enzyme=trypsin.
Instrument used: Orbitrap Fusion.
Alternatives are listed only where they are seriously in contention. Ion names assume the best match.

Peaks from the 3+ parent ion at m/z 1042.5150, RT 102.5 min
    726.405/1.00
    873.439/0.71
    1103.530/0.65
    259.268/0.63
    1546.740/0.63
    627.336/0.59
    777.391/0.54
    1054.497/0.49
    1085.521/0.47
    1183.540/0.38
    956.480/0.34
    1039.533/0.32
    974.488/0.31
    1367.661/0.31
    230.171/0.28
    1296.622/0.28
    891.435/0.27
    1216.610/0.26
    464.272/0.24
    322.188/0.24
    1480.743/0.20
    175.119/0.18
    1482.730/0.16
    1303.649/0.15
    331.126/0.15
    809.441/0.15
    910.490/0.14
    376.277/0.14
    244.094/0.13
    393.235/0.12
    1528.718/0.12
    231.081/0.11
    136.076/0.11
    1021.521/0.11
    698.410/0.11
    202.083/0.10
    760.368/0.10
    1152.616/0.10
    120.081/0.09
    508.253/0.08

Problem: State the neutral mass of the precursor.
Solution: Take the m/z, subtract 1.00728, multiply what remains by 3, and you get 3124.523 Da.

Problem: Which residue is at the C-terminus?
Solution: Arginine, i.e. R.

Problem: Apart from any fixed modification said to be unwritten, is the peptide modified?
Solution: Yes. Modification(s): a TMT 6/10/11-plex tag on the N-terminus and oxidation on M5.

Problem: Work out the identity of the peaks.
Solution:
175.119	y1+
322.188	y2+
508.253	y4+
777.391	y7+
891.435	y8+
1054.497	y9+
1183.540	y10+
1296.622	y11+
1367.661	y12+
1480.743	y13+
393.235	b1+
464.272	b2+
627.336	b3+
726.405	b4+
873.439	b5+
974.488	b6+
1103.530	b7+
1216.610	b8+
1303.649	b9+
1546.740	b11+
760.368	y7-NH3+
809.441	b5-CH4SO+
910.490	b6-CH4SO+
956.480	b6-H2O+
1039.533	b7-CH4SO+
1085.521	b7-H2O+
1152.616	b8-CH4SO+
1482.730	b11-CH4SO+
1528.718	b11-H2O+
698.410	a4+
202.083	internal SN
244.094	internal NE
331.126	internal SNE
120.081	imm F
136.076	imm Y
230.171	cleaved tag

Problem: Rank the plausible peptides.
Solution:
#1 [TMT6plex]-YAYVM[Oxidation]TELSNEVIALEYNPTAGEFR 99%

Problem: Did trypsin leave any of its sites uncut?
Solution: Zero missed sites.